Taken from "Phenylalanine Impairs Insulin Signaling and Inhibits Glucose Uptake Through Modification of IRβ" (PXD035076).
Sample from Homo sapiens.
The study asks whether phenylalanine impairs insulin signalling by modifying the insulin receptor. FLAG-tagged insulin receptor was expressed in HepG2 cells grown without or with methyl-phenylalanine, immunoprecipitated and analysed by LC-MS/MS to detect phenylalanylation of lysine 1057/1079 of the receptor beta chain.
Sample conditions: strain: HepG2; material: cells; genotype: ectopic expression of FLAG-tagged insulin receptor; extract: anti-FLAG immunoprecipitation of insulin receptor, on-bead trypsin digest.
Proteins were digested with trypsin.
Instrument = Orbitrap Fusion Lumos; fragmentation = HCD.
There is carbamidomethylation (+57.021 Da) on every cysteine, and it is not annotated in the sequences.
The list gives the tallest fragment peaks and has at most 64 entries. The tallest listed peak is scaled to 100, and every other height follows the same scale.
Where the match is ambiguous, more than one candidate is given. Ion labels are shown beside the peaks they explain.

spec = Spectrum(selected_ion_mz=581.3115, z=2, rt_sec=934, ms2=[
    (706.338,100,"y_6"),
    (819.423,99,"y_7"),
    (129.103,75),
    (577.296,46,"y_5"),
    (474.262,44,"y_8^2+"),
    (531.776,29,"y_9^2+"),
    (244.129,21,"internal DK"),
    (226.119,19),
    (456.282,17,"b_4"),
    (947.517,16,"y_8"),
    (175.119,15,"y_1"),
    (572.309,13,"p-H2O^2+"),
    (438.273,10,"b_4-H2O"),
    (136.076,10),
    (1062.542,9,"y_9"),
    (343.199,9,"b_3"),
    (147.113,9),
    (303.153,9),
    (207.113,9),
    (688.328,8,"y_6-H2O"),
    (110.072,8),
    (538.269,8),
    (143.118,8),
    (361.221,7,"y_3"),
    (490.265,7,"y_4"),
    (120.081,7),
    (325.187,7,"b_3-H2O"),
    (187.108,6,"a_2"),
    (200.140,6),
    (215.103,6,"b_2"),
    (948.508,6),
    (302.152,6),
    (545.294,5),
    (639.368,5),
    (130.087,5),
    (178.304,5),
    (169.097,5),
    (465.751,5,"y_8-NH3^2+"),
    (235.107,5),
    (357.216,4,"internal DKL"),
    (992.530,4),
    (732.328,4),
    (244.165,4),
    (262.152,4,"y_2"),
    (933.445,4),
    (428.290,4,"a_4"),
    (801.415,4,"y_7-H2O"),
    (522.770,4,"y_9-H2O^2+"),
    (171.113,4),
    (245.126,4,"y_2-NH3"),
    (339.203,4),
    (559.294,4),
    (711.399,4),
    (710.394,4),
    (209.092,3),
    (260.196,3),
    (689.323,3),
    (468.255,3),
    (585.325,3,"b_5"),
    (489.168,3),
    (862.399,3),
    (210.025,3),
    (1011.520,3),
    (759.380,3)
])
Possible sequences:
* VDKLESEVSR | 0.99
Mods: none
Explained intensity: 65%
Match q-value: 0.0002
Protein match: Girdin (CCDC88A, Q3V6T2)
Position in protein: 322-331